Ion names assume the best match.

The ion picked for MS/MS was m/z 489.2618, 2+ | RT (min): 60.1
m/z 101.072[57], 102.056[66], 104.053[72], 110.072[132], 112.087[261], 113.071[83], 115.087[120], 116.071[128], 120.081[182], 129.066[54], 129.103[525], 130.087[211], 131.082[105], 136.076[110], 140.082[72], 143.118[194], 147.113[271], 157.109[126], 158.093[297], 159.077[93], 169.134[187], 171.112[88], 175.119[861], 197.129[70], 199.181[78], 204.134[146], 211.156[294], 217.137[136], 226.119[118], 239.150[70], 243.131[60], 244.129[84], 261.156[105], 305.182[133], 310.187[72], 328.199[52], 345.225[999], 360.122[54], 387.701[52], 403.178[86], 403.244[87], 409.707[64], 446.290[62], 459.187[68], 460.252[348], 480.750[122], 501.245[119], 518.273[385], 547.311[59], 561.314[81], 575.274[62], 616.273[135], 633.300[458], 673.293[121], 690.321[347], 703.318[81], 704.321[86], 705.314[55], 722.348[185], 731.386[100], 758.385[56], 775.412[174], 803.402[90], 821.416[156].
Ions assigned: y3 = 345.225, y1 = 175.119, b5 = 633.300, b4 = 518.273, y4 = 460.252, b6 = 690.321, y1-NH3 = 158.093, Imm-R-NH3 = 112.087, internal GI-CO = 143.118, y6 = 722.348, Imm-F = 120.081, a7 = 775.412, y7 = 821.416, b5-NH3 = 616.273, y1-H2O = 157.109, prec-NH3²⁺ = 480.750, b6-NH3 = 673.293, b4-NH3 = 501.245, b7 = 803.402, internal GI = 171.112, b3 = 403.244, b2-NH3 = 239.150, y5 = 575.274, y6-NH3 = 705.314, y3-NH3 = 328.199
Matches: {"RVFDDGIR": "firm"}
Calculated mass: 976.5090 Da
Error: +0.0 ppm
Cleavages seen: 7 of 7
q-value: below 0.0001
From protein: Hydantoinase B/oxoprolinase (L490_2794, A0ABR4RJK1)
Residues the ladder does not order: none
Another precursor seems to contribute: RMDKGDVIIETGK (3+), giving y1 = 147.113, y2 = 204.134, y3 = 305.182, b3 = 403.178, y5 = 547.311, b6 = 703.318

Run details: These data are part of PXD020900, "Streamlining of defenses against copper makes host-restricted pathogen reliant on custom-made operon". In terms of species, the sample is from Bordetella bronchiseptica. Sample details: material: cells; medium: Stainer-Scholte medium. Protein cleavage by trypsin. The measurements were made on Q Exactive.